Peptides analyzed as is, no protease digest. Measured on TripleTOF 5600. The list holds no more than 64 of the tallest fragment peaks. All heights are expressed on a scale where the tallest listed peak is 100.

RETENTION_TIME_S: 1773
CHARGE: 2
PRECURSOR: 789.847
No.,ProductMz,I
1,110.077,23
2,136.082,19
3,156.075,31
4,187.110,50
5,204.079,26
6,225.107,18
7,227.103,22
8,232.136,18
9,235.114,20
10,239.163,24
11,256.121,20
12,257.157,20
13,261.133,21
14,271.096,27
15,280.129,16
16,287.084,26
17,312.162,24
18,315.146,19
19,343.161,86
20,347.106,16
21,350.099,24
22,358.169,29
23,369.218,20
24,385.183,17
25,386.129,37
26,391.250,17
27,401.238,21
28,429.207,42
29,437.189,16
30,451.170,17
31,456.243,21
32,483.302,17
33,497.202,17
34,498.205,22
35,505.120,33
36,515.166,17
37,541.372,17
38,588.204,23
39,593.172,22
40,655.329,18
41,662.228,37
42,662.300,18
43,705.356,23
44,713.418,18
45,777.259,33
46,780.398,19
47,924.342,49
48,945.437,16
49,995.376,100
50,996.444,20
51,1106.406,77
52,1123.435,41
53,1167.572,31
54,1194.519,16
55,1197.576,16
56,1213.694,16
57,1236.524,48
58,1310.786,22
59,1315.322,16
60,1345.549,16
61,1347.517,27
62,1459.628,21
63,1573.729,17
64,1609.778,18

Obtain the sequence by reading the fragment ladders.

The 2+ precursor ion, m/z 789.847, has neutral mass 1577.679 Da.

y series (read from the C-terminus; start 19.018, water plus a proton):
y1 156.075: +137.057 = H
y3 386.129: +230.054 = maybe D + D
y4 515.166: +129.037 = E
y6 777.259: +262.093 = possibly D + F, or M + M
y7 924.342: +147.083 = F
y8 995.376: +71.034 = A
y9 1123.435: +128.059 = Q
y10 1236.524: +113.089 = L/I
Intact peptide (MH+) less the final y ion: 342.16 = possibly R + W

Here is the b series, read from the N-terminus and starting from a proton (1.007):
b? 343.161: +342.154 = a gap, not read here
b? 456.243: +113.082 = L/I
b? 655.329: +199.086 = possibly A + Q

These steps get as far as {342.154}LQAF{262.093}E{230.054}H, leaving the gaps open. Read L as L or I.

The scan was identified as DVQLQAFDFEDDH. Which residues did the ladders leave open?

Gap 342.154 -> DVQ (342.154)
Gap 262.093 -> DF (262.095)
Gap 230.054 -> DD (230.054)
Peptide mass: 1577.663 Da (calculated).

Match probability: 99%
Marked peaks: 995.376 y8; 343.161 b3; 1106.406 y9-NH3; 187.110 a2; 924.342 y7; 1236.524 y10; 1123.435 y9; 386.129 y3; 777.259 y6; 156.075 y1; 456.243 b4; 655.329 b6; 515.166 y4